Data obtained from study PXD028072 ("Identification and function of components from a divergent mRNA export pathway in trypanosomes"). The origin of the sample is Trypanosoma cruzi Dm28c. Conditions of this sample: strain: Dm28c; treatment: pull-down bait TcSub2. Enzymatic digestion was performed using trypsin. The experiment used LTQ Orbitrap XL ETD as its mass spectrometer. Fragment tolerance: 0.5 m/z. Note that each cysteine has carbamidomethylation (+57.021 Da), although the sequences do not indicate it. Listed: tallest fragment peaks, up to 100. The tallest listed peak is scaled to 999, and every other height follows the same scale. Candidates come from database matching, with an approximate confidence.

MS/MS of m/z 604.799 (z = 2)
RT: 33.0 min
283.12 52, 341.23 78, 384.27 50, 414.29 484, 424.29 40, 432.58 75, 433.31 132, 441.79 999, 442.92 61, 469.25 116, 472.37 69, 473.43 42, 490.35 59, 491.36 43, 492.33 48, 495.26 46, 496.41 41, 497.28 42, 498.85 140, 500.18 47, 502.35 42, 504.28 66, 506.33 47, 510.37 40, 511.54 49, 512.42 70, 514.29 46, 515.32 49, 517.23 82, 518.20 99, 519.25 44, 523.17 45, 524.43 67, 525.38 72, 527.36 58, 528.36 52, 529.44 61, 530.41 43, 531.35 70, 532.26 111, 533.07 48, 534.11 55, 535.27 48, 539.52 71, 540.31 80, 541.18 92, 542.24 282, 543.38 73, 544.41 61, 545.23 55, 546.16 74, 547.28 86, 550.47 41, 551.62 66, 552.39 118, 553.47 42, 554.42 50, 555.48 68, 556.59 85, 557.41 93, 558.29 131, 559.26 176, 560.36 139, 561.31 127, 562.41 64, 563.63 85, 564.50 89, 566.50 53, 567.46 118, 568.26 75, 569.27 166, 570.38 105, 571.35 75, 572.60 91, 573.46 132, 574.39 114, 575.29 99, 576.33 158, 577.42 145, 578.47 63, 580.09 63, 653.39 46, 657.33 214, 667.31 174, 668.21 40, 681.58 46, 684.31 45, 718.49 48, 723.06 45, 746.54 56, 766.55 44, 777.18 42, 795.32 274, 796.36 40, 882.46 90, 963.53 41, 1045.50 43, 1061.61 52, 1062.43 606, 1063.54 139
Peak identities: 414.29 = y4 | 542.24 = y5 | 657.33 = y6 | 882.46 = y8 | 441.79 = y8^2+ | 498.85 = y9^2+ | 424.29 = b4 | 667.31 = b6 | 795.32 = b7 | 963.53 = b9 | 1062.43 = b10 | 1045.50 = b10-NH3 | 543.38 = y5 iso1 | 668.21 = b6 iso1 | 796.36 = b7 iso1 | 1063.54 = b10 iso1
Ranked matches:
1) [Gln->pyro-Glu]-QTNPQDQPAVK (0.99)
Chemical formula: C51H81N15O19
Theoretical neutral mass: 1207.5833 Da
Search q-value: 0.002
Species: Trypanosoma cruzi